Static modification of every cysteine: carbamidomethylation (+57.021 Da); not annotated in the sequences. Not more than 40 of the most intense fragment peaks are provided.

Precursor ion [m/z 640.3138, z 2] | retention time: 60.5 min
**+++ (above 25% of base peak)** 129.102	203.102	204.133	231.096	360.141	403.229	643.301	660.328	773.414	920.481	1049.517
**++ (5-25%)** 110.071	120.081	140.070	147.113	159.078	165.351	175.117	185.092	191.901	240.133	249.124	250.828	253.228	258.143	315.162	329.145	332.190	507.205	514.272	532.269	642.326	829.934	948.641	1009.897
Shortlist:
1) TEEFLQEAQGK - confident
Chemical formula: C55H86N14O21 | Calculated mass: 1278.6092 Da | Precursor mass error: +3.0 ppm | Matched intensity: 77% | Cleavages seen: 9 of 10 | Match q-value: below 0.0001 | Organism: Bacillus atrophaeus | Neutral mass: 1278.613 Da
Peak assignments: {"y1": 147.113, "y2": 204.133, "y3": 332.190, "y4": 403.229, "y5": 532.269, "y6": 660.328, "y7": 773.414, "y8": 920.481, "y9": 1049.517, "b2": 231.096, "b3": 360.141, "b4": 507.205, "y1-H2O": 129.102, "y3-NH3": 315.162, "y6-H2O": 642.326, "y6-NH3": 643.301, "a2": 203.102, "int(QEA)": 329.145, "F immonium": 120.081}

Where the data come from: The sample was obtained from Bacillus atrophaeus ATCC 9372. enzyme=trypsin. The mass spectrometer used for acquisition was Q Exactive HF.